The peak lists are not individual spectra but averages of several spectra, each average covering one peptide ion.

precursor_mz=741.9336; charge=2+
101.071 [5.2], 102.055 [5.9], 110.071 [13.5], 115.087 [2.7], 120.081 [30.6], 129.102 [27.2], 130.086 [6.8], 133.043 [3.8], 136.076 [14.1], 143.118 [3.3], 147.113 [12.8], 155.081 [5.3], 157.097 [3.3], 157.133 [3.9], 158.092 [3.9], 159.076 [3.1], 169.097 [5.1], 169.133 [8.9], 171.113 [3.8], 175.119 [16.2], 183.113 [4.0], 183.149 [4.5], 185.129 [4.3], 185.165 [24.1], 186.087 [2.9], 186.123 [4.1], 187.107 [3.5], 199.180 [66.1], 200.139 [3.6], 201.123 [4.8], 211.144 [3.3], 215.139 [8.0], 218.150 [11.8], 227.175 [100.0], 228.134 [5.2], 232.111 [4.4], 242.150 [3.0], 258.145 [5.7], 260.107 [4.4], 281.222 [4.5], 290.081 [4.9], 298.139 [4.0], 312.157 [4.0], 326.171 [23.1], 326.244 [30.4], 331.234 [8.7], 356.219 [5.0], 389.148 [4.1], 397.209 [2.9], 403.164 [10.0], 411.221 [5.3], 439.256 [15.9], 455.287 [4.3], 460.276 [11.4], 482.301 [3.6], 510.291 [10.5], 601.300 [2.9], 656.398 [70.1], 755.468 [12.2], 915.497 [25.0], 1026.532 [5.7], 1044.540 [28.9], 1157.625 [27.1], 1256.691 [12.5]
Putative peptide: LLVLEC[Carbamidomethyl]VPVELAK - confident, 99%
Mods: carbamidomethylation on C6; Monoisotopic mass: 1481.8527 Da; Taxon: Escherichia coli; Residues the ladder does not order: P8-V9
Labelled peaks: b2 at 227.175, y6 at 656.398, a2 at 199.180, b3 at 326.244, y9 at 1044.540, y1-H2O at 129.102, y10 at 1157.625, y8 at 915.497, int PVE at 326.171, int PVEL at 439.256, y1 at 147.113, y11 at 1256.691, y7 at 755.468, y2 at 218.150, y4 at 460.276, int PVELA at 510.291, int LEC[Carbamidomethyl] at 403.164, y3 at 331.234, y1-NH3 at 130.086, immonium E at 102.055, y9-H2O at 1026.532, int EC[Carbamidomethyl] at 290.081, y2-NH3 at 201.123, int C[Carbamidomethyl]V-CO at 232.111, int C[Carbamidomethyl]V at 260.107, int LVLE at 455.287, int LA at 185.129, int EC[Carbamidomethyl]V at 389.148, int LA-CO at 157.133, immonium C(cam) at 133.043, y2-H2O at 200.139

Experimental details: Organism: Escherichia coli. Tandem mass spectra were obtained by HCD.